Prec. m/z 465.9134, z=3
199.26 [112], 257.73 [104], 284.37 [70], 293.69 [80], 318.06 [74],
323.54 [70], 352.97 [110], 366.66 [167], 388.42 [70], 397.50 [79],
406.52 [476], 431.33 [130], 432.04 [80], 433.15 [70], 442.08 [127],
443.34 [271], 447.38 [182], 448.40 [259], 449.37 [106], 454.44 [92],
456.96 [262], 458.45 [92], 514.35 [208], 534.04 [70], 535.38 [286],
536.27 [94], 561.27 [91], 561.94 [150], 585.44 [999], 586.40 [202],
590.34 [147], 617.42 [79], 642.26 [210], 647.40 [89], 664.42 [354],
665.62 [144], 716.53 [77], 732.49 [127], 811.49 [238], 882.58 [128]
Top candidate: QSNIAAFEFIQK
Posterior probability: 99%
Monoisotopic mass: 1394.7194 Da
Bonds covered: 8 of 11
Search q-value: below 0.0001
Annotation: 388.42 = y3+; 535.38 = y4+; 664.42 = y5+; 811.49 = y6+; 406.52 = y6++; 882.58 = y7+; 442.08 = y7++; 534.04 = y9++; 443.34 = b4+; 514.35 = b5+; 585.44 = b6+; 732.49 = b7+; 366.66 = b7++; 431.33 = b8++; 561.27 = b10++; 647.40 = y5-NH3+; 397.50 = y6-H2O++; 284.37 = b6-H2O++; 536.27 = y4+ M+1; 586.40 = b6+ M+1; 665.62 = y5+ M+1

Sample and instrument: The study covers Bathymodiolus thermophilus and Bathymodiolus azoricus. Sample conditions: material: gill tissue. For digestion, trypsin was used. Fragment m/z values are accurate only to about 0.5.